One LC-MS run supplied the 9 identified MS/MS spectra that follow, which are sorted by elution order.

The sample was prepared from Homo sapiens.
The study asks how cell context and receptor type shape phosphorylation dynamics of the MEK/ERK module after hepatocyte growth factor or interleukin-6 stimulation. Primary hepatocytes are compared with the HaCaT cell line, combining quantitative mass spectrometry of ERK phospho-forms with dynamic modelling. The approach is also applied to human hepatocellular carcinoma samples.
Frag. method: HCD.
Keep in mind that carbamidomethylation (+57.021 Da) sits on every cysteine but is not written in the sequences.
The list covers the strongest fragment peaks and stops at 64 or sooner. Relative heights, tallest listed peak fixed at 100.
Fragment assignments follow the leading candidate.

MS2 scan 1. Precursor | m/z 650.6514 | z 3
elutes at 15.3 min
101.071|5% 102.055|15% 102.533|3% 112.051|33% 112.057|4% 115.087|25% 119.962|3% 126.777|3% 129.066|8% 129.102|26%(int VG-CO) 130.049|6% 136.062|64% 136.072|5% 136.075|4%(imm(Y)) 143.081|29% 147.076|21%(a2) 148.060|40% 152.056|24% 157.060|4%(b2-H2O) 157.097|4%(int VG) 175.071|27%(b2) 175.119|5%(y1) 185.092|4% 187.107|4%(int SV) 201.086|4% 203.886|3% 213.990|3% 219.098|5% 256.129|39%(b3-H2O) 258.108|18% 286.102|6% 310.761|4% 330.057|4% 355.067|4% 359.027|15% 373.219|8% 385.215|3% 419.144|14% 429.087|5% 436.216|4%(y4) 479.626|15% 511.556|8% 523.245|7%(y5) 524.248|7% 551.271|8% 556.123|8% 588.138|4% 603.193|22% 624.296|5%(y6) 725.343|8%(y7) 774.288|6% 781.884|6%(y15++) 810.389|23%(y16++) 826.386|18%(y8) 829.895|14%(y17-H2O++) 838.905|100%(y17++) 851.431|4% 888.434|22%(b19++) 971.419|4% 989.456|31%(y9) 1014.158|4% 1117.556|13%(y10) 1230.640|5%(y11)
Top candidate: SSVGGGSSTIKYTTTSSSSR - very high, 99%
Precursor mass error: -0.7 ppm
Intensity explained: 46%
Backbone bonds with an ion: 13 of 19

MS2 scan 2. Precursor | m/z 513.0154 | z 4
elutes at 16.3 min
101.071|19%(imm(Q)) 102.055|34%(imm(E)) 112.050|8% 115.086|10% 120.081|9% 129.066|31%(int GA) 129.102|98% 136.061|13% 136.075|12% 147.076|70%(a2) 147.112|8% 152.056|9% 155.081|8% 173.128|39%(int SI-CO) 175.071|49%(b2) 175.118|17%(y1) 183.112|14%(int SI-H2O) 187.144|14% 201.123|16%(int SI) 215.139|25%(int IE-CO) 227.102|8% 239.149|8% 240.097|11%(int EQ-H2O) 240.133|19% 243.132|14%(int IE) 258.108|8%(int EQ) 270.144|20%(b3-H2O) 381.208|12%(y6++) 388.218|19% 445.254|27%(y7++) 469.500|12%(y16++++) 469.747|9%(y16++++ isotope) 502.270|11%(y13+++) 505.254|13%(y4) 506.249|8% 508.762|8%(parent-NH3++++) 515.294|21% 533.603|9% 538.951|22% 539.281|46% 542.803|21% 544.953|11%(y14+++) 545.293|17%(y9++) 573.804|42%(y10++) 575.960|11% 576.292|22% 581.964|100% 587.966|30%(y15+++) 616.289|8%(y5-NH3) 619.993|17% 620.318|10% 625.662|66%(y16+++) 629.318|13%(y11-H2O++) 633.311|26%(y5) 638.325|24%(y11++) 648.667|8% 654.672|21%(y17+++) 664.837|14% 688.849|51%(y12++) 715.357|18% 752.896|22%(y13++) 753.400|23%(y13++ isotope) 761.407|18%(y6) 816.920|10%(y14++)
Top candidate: SSIEQKTEGAEKKQQMAR - very high, 99%
Precursor mass error: +0.2 ppm
Intensity explained: 60%
Backbone bonds with an ion: 14 of 17
Species: Homo sapiens

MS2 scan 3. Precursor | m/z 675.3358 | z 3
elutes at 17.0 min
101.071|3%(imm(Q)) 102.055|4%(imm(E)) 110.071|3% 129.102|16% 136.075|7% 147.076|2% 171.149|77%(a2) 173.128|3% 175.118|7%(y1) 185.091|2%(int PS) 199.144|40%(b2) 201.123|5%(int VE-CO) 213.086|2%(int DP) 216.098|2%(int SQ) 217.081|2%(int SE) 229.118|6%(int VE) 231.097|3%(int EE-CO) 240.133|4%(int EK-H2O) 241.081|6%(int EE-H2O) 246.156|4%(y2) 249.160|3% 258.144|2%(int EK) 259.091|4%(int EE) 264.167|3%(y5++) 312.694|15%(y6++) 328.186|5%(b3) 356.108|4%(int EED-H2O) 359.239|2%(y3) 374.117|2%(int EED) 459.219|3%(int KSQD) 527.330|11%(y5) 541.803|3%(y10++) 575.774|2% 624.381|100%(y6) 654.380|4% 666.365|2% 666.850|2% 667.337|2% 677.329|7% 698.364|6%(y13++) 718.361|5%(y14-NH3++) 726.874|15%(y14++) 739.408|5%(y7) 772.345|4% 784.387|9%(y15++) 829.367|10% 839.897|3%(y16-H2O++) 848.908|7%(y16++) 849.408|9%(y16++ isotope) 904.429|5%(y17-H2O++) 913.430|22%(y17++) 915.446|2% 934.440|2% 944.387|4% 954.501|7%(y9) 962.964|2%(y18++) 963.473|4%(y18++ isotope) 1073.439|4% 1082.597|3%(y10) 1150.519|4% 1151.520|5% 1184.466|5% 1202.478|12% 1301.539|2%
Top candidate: VVEEDGPSEKSQDPPALAR - very high, 99%
Precursor mass error: -0.1 ppm
Intensity explained: 80%
Backbone bonds with an ion: 14 of 18
Species: Homo sapiens

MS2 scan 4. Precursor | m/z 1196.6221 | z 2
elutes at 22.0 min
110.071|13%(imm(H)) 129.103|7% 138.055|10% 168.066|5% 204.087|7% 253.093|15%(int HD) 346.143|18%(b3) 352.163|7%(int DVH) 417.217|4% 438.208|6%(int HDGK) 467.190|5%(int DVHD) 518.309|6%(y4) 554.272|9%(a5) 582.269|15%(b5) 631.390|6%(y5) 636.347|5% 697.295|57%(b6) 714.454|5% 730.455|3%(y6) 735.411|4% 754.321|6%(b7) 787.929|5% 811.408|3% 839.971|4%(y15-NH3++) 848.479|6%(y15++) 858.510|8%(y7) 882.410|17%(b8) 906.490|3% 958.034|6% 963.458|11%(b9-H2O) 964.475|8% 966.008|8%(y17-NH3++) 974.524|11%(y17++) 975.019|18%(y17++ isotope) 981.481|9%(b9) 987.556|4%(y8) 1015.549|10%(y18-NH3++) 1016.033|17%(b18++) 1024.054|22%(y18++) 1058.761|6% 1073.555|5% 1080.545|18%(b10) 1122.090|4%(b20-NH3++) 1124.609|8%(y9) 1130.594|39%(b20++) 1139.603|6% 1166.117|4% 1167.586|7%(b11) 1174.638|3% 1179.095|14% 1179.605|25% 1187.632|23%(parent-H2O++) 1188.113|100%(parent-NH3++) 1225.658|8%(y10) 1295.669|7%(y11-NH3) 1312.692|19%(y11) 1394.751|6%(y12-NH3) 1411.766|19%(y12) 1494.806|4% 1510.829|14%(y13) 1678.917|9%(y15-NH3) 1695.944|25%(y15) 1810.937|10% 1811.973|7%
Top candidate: VMDVHDGKVVSTHEQVLRTKN - very high, 99%
Precursor mass error: -1.3 ppm
Intensity explained: 80%
Backbone bonds with an ion: 17 of 20
Species: Homo sapiens

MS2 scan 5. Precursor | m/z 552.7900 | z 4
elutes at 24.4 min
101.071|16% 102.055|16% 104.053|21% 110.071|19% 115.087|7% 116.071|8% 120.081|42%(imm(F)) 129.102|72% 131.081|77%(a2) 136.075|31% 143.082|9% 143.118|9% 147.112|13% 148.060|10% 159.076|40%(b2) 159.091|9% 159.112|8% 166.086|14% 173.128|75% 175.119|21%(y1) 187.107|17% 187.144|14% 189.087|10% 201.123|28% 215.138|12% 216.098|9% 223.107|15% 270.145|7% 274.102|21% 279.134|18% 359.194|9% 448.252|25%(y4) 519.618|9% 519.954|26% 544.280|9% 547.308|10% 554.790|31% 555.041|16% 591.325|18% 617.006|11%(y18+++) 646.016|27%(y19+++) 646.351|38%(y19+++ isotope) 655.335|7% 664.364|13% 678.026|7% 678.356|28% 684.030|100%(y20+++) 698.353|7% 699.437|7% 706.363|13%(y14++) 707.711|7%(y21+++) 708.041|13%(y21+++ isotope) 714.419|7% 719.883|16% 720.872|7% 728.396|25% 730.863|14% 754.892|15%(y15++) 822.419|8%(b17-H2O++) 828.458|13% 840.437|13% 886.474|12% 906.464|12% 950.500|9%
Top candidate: SANSARLPGVSRSGFSSVSVSR - high, 90%
Precursor mass error: -4.4 ppm
Intensity explained: 35%
Backbone bonds with an ion: 8 of 21
Species: Homo sapiens

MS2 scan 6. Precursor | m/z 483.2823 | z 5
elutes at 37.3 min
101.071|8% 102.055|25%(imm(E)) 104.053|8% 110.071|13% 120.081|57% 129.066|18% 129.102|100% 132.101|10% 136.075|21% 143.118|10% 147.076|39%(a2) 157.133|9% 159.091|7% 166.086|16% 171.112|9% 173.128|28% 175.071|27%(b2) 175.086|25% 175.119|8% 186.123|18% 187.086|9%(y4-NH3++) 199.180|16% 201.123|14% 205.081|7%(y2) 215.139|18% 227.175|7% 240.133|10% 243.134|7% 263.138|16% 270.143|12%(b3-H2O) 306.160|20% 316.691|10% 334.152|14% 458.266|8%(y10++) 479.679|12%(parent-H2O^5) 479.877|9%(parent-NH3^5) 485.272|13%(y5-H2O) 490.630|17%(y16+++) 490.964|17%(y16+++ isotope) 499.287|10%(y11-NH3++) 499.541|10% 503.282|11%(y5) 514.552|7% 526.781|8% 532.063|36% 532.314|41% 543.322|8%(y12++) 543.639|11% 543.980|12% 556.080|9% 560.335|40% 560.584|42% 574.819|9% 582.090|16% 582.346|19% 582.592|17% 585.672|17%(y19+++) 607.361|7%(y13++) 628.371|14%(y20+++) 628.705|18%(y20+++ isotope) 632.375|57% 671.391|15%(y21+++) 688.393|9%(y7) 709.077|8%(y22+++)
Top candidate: SSLLEKGLDGAKKAVGGLGKLGKDA - very high, 99%
Precursor mass error: +0.1 ppm
Intensity explained: 27%
Backbone bonds with an ion: 12 of 24
Species: Homo sapiens

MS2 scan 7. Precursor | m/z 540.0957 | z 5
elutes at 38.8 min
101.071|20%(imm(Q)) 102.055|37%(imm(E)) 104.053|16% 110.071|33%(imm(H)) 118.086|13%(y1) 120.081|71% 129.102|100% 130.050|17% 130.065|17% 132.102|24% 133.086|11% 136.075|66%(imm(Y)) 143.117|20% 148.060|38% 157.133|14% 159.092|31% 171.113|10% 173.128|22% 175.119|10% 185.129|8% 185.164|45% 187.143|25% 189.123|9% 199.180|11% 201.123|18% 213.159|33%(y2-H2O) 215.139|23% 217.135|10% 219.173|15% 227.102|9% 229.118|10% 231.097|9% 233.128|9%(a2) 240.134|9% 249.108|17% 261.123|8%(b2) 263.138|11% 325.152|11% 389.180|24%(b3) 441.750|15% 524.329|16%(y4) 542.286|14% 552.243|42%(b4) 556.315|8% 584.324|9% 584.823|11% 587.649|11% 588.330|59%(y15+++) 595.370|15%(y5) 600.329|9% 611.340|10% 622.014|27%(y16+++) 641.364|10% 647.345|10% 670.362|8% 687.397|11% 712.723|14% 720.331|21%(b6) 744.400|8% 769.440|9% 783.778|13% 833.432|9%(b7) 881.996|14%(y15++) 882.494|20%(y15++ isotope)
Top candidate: PYQYPALTPEQKKELSDIAHRIV - high, 90%
Precursor mass error: +3.2 ppm
Intensity explained: 37%
Backbone bonds with an ion: 9 of 22
Species: Homo sapiens

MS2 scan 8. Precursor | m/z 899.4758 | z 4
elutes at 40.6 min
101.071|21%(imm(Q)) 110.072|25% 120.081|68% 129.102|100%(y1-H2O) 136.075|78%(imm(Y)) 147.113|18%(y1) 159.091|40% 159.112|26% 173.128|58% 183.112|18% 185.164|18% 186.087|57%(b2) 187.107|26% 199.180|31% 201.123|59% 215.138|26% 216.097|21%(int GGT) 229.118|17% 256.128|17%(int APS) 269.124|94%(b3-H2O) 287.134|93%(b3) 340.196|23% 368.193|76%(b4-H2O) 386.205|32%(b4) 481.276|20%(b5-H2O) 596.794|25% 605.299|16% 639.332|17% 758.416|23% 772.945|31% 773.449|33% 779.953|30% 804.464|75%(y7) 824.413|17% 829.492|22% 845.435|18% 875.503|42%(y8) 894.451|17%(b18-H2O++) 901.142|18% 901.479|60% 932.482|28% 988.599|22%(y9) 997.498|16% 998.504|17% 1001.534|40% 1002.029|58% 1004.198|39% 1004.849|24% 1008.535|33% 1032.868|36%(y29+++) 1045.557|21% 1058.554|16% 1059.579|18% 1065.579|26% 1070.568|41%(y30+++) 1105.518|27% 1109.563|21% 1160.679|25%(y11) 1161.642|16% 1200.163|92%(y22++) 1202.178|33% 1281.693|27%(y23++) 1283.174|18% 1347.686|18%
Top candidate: ANTVLSGGTTMYPGIADRMQKEITALAPSTMKIK - high, 90%
Precursor mass error: +3.4 ppm
Intensity explained: 45%
Backbone bonds with an ion: 11 of 33

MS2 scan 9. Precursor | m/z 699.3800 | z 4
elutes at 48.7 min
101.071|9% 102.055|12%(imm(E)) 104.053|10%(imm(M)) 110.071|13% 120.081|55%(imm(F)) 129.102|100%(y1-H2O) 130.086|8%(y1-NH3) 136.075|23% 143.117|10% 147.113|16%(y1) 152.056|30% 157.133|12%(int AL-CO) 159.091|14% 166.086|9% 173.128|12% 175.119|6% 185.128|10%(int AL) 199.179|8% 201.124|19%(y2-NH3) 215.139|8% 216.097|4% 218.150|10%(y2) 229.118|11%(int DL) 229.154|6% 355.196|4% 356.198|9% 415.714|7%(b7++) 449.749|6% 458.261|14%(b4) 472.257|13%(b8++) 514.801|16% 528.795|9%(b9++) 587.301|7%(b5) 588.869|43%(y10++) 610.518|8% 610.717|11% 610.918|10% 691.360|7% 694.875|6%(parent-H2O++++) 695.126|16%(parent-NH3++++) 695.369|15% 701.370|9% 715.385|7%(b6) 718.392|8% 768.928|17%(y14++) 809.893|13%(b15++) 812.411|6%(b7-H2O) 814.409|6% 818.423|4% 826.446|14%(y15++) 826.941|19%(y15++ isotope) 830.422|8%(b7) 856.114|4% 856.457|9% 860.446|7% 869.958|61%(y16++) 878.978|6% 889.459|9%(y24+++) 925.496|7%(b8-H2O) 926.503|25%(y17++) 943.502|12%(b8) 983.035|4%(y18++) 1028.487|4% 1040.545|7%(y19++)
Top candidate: KTDLEKDIISDTSGDFRKLMVALAK - very high, 99%
Precursor mass error: -1.3 ppm
Intensity explained: 66%
Backbone bonds with an ion: 12 of 24